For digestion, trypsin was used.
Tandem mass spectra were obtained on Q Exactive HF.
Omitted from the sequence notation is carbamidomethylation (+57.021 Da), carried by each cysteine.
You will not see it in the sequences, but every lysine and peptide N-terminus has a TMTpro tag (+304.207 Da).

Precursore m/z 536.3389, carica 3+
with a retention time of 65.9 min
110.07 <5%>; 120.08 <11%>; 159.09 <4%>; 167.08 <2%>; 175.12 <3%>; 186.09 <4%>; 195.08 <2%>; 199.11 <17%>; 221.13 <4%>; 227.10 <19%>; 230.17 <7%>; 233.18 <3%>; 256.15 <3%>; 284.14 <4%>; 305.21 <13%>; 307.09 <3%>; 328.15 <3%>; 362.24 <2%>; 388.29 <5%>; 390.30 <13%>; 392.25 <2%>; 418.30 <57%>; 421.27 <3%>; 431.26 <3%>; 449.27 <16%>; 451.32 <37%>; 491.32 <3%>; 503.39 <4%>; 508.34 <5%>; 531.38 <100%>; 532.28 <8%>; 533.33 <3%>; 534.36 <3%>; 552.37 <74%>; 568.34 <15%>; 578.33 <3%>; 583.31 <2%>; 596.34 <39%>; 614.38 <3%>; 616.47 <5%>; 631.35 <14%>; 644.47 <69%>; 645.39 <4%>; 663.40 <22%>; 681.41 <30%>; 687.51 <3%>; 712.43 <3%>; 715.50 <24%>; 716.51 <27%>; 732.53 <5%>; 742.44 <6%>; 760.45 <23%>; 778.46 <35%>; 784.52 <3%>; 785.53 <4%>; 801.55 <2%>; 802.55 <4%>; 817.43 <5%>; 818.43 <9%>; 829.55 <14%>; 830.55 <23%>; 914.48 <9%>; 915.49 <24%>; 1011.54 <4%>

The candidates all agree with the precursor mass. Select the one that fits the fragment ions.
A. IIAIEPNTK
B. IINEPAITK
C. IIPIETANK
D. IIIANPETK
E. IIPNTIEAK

(D)
How many b and y ions match? 5 for A, 4 for B, 3 for C, 9 for D and 3 for E.

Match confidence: 99%
Assigned peaks: 451.32 y1 | 552.37 y2 | 681.41 y3 | 778.46 y4 | 418.30 b1 | 531.38 b2 | 644.47 b3 | 715.50 b4 | 829.55 b5 | 534.36 y2-18 | 663.40 y3-18 | 760.45 y4-18 | 390.30 a1 | 503.39 a2 | 616.47 a3 | 687.51 a4 | 801.55 a5 | 186.09 int AN | 199.11 int PE-28 | 227.10 int PE | 328.15 int PET | 305.21 tag ion
Probably co-isolated: GSFPPWVQQTR/3 at m/z 536.29, with 175.12 y1 | 449.27 b2 | 532.28 y4 | 596.34 b3 | 631.35 y5 | 817.43 y6 | 914.48 y7 | 1011.54 y8